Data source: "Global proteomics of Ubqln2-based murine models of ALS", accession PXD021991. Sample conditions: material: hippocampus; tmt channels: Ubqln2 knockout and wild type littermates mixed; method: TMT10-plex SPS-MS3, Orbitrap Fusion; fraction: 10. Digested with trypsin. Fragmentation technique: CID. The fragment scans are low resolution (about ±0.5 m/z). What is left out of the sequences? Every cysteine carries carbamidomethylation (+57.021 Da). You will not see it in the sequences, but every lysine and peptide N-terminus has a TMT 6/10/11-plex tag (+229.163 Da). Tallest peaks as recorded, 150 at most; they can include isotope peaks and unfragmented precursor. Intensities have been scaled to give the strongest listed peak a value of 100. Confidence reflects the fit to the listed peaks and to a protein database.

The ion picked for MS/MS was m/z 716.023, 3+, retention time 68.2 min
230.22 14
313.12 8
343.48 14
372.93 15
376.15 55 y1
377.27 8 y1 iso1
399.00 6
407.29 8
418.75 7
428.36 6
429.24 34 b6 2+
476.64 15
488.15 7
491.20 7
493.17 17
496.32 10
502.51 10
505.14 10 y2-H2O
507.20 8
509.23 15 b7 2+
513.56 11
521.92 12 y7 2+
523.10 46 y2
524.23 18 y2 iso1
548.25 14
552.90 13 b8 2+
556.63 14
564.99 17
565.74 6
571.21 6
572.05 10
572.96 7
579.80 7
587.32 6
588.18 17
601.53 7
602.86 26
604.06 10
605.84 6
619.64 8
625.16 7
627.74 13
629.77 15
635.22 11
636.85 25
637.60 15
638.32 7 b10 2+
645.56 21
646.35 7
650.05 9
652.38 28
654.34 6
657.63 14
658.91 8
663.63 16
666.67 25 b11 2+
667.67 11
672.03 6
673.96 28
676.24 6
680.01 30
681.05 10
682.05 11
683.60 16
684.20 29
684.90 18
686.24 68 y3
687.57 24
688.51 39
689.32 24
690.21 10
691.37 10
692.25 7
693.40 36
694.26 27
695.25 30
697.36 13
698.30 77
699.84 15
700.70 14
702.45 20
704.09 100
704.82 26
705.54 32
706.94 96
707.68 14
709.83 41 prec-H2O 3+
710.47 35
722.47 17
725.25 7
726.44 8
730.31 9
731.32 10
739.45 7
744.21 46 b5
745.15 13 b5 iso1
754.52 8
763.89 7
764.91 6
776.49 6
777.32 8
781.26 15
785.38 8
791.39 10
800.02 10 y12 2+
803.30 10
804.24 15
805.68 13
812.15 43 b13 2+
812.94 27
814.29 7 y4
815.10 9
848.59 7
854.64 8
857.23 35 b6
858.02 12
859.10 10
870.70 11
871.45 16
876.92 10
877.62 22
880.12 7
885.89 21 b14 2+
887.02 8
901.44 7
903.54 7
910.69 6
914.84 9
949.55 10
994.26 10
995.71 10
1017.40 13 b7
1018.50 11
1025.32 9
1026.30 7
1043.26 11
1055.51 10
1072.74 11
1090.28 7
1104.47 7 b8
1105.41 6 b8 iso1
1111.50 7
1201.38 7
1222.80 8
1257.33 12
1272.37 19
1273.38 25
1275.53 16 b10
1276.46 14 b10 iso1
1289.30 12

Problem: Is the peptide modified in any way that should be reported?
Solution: Yes, the peptide is modified: oxidation on M14.

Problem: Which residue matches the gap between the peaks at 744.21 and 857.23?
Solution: Between the peaks lies a gap of 113.02, matching leucine or isoleucine (L/I), for which the residue mass is 113.08.

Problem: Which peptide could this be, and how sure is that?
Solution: ASCPVLCSGNGQYM(ox)K - 0.99

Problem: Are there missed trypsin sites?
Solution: The peptide contains none.